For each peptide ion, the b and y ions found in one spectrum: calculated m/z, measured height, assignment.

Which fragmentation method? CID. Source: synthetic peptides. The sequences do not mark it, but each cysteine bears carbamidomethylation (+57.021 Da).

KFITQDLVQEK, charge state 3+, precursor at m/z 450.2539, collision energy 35
138.581;0.1 [y2 2+] 138.589;0.1 [b2 2+] 147.113;1.8 [y1] 195.131;0.2 [b3 2+] 202.611;1.1 [y3 2+]
245.655;0.9 [b4 2+] 252.145;6.7 [y4 2+] 276.155;4.9 [y2] 276.171;4.9 [b2] 308.687;11.6 [y5 2+]
309.684;5.2 [b5 2+] 366.200;7.7 [y6 2+] 367.198;17.9 [b6 2+] 389.255;15.1 [b3] 404.214;39.5 [y3]
423.740;42.3 [b7 2+] 430.230;5.6 [y7 2+] 473.274;12.3 [b8 2+] 480.753;7.1 [y8 2+] 490.302;7.2 [b4]
503.282;100.0 [y4] 537.295;5.1 [y9 2+] 537.303;5.1 [b9 2+] 601.824;3.3 [b10 2+] 610.830;1.5 [y10 2+]
616.366;12.9 [y5] 618.361;7.4 [b5] 731.393;23.8 [y6] 733.388;37.5 [b6] 846.472;7.1 [b7]
859.452;0.2 [y7] 945.540;0.6 [b8] 960.500;0.1 [y8]

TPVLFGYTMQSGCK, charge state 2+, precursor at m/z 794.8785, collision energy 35
298.176;12.5 [b3] 307.143;2.0 [y2] 364.165;4.1 [y3] 406.175;0.4 [y7 2+] 411.260;18.5 [b4]
451.197;11.6 [y4] 516.218;0.7 [y9 2+] 558.329;15.4 [b5] 579.255;9.0 [y5] 589.752;3.6 [y10 2+]
615.350;5.7 [b6] 646.294;2.8 [y11 2+] 695.828;4.2 [y12 2+] 710.296;17.6 [y6] 744.355;13.9 [y13 2+]
778.413;12.3 [b7] 811.344;30.2 [y7] 879.461;4.4 [b8] 974.407;26.8 [y8] 1010.502;4.0 [b9]
1031.428;100.0 [y9] 1138.560;8.1 [b10] 1178.497;86.9 [y10] 1225.592;3.3 [b11] 1282.614;0.8 [b12]
1291.581;30.8 [y11] 1390.649;6.3 [y12] 1442.644;3.7 [b13] 1487.702;0.3 [y13]

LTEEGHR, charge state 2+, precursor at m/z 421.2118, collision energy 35
175.119;20.6 [y1] 215.139;42.7 [b2] 249.625;1.8 [y4 2+] 312.178;7.2 [y2] 314.146;23.3 [y5 2+]
334.156;7.5 [b6 2+] 344.182;12.5 [b3] 364.670;86.8 [y6 2+] 369.199;39.9 [y3] 473.224;8.2 [b4]
498.242;35.6 [y4] 530.246;12.2 [b5] 627.284;100.0 [y5] 667.305;12.5 [b6] 728.332;23.4 [y6]

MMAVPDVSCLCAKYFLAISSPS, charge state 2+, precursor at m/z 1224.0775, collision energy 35
377.167;2.6 [y4] 433.194;17.0 [b4] 490.251;18.5 [y5] 530.247;2.2 [b5] 561.288;11.4 [y6]
592.322;1.8 [y11 2+] 645.273;9.6 [b6] 672.337;15.7 [y12 2+] 674.372;8.1 [y7] 728.879;12.1 [y13 2+]
732.329;5.5 [b13 2+] 744.342;21.1 [b7] 808.894;6.7 [y14 2+] 813.861;8.4 [b14 2+] 821.440;12.2 [y8]
831.374;11.6 [b8] 852.410;4.3 [y15 2+] 887.395;12.5 [b15 2+] 901.944;6.0 [y16 2+] 943.937;18.3 [b16 2+]
959.458;7.2 [y17 2+] 979.456;57.3 [b17 2+] 984.504;16.0 [y9] 991.405;14.6 [b9] 1007.984;78.2 [y18 2+]
1035.998;100.0 [b18 2+] 1057.518;60.9 [y19 2+] 1093.037;29.3 [y20 2+] 1104.489;23.2 [b10] 1112.599;23.6 [y10]
1123.030;39.6 [b20 2+] 1158.557;46.4 [y21 2+] 1171.556;22.9 [b21 2+] 1183.636;25.8 [y11] 1264.519;15.2 [b11]
1335.556;18.7 [b12] 1343.666;14.7 [y12] 1456.750;9.5 [y13] 1463.651;11.6 [b13] 1616.781;12.9 [y14]
1626.715;16.4 [b14] 1703.813;20.3 [y15] 1773.783;26.0 [b15] 1802.882;9.1 [y16] 1886.867;28.2 [b16]
1917.908;2.9 [y17] 1957.904;28.1 [b17]

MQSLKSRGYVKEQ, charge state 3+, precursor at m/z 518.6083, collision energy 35
147.076;0.4 [y1] 252.145;0.1 [y4 2+] 260.106;10.6 [b2] 276.119;1.7 [y2] 338.178;0.1 [b6 2+]
347.138;2.9 [b3] 362.187;0.4 [y6 2+] 404.214;2.8 [y3] 416.229;3.3 [b7 2+] 440.238;1.4 [y7 2+]
444.740;1.3 [b8 2+] 460.222;0.8 [b4] 483.754;7.5 [y8 2+] 503.282;2.9 [y4] 526.271;0.3 [b9 2+]
547.801;11.2 [y9 2+] 575.805;5.4 [b10 2+] 588.317;1.3 [b5] 604.343;17.9 [y10 2+] 639.853;16.1 [b11 2+]
647.859;100.0 [y11 2+] 666.346;0.6 [y5] 704.374;18.5 [b12 2+] 711.889;28.9 [y12 2+] 723.367;1.6 [y6]
831.451;0.3 [b7] 879.468;0.1 [y7] 888.472;0.1 [b8] 966.500;0.7 [y8] 1051.535;0.2 [b9]
1094.595;0.2 [y9] 1150.604;0.7 [b10] 1278.699;0.1 [b11]